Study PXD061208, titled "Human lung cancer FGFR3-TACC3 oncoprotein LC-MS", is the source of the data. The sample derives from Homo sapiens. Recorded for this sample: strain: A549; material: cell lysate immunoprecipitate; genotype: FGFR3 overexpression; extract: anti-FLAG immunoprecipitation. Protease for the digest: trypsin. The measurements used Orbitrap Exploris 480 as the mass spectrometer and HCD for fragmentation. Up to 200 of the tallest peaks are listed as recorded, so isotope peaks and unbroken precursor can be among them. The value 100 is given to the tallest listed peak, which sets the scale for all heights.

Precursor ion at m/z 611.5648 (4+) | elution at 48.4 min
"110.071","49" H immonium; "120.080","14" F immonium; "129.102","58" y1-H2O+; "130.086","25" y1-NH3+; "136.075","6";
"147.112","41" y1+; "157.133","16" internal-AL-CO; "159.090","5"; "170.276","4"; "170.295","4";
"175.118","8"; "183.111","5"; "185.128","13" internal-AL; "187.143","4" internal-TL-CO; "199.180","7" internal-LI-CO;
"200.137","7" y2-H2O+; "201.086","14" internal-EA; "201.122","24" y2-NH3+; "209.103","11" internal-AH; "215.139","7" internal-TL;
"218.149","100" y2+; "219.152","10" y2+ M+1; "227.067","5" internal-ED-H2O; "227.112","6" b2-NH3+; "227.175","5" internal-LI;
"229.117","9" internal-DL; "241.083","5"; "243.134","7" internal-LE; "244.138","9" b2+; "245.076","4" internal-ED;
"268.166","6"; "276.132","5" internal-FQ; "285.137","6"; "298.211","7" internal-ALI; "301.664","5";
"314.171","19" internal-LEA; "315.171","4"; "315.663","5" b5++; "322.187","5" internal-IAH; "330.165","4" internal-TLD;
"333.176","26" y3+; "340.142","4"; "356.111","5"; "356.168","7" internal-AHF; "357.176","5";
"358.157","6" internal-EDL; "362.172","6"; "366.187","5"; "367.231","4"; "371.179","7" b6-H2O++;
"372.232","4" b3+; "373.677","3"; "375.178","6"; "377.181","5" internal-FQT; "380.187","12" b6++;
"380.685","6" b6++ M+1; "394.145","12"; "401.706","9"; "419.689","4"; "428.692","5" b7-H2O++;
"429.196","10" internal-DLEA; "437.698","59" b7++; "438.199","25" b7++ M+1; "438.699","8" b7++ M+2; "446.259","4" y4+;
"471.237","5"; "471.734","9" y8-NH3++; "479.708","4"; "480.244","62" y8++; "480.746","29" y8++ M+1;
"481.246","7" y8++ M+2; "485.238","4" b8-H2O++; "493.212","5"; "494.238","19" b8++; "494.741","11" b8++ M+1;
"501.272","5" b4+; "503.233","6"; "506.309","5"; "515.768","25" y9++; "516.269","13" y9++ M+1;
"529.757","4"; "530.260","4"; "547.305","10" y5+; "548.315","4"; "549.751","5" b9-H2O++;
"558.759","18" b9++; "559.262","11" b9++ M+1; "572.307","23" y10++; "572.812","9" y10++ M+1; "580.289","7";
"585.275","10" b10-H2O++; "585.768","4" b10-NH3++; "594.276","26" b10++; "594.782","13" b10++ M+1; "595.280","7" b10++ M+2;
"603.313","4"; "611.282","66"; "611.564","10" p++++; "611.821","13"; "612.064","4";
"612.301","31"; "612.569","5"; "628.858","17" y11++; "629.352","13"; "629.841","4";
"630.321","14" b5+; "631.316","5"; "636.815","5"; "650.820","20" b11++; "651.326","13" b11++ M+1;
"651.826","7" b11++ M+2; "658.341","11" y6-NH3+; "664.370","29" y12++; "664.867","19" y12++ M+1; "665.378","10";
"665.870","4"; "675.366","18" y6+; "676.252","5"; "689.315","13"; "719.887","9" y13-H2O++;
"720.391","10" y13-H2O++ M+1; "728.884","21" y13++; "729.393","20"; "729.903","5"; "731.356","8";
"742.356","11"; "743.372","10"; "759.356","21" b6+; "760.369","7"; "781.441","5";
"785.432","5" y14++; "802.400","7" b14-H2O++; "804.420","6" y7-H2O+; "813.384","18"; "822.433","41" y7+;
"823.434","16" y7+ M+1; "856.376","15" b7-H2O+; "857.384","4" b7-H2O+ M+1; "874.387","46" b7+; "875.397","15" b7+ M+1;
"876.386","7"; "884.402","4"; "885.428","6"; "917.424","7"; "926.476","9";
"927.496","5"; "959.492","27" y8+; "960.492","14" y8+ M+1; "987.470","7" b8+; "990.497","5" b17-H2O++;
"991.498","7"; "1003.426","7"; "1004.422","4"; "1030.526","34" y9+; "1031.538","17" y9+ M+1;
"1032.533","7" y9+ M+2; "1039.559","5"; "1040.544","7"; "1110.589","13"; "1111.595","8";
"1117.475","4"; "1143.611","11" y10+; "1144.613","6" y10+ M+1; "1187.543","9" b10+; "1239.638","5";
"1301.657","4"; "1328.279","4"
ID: SRKEEEDLEALIAHFQTLDAK
ID confidence: 0.99
PTMs: none
Chemical formula: C106H171N29O37
Monoisotopic mass: 2442.2391 Da
Precursor mass error: -3.7 ppm
Backbone bonds with an ion: 19 of 20
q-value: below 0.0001
Protein: Kelch domain-containing protein 4 (KLHDC4, Q8TBB5)
Organism: Homo sapiens
Neutral mass: 2442.230 Da